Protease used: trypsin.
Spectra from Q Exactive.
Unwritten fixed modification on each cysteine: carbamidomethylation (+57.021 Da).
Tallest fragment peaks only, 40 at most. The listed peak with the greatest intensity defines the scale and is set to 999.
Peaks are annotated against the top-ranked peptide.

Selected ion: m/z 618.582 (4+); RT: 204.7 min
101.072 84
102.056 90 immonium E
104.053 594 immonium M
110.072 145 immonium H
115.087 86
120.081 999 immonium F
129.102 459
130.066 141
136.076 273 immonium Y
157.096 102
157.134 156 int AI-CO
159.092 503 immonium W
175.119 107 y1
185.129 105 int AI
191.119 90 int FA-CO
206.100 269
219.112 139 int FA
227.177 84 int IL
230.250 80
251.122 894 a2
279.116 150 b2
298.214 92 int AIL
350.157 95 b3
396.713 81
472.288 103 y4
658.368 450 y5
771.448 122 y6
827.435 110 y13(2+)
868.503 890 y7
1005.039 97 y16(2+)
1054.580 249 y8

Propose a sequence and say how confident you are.
MFAILLEHYNGKWPLWLSPR - 0.99

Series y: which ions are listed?
y1, y4, y5, y6, y7, y8, y13 and y16.

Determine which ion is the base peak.
The annotation at m/z 120.081 is immonium F, which stands for the immonium ion of phenylalanine.

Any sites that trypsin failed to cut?
1 found, after K12.